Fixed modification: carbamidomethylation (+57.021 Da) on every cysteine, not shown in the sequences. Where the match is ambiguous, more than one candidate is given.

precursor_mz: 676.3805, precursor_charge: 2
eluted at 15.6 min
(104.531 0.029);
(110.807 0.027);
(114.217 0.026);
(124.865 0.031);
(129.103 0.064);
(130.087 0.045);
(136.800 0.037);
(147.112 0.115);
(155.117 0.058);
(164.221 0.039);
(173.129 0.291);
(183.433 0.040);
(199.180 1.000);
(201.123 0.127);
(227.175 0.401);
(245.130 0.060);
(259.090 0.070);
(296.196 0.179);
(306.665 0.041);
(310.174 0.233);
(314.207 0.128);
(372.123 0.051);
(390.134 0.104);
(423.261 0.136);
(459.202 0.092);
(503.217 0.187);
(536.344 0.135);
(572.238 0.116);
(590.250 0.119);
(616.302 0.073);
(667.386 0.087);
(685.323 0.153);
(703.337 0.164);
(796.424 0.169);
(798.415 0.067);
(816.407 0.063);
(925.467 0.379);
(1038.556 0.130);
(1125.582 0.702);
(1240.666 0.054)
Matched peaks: 147.112 y1 +K; 310.174 y2 +Y; 423.261 y3 +I; 536.344 y4 +L; 667.386 y5 +M; 796.424 y6 +E; 925.467 y7 +E; 1038.556 y8 +I; 1125.582 y9 +S; 227.175 b2 +LL; 314.207 b3 +S; 816.407 b7; 129.103 y1-H2O; 130.087 y1-NH3; 296.196 b3-H2O; 798.415 b7-H2O; 199.180 a2; 173.129 LS-CO internal; 201.123 LS internal; 245.130 ML internal; 259.090 EE internal; 372.123 EEM-H2O internal; 390.134 EEM internal; 503.217 IEEM internal
Peptide call: LLSIEEMLIYK (confident)
Modified residues: none | Molecular formula: C63H106N12O18S | Precursor error: -0.3 ppm | Intensity explained: 82% | Bonds covered: 9 of 10

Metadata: Enzymatic digestion was performed using trypsin. The instrument used was Orbitrap Fusion Lumos.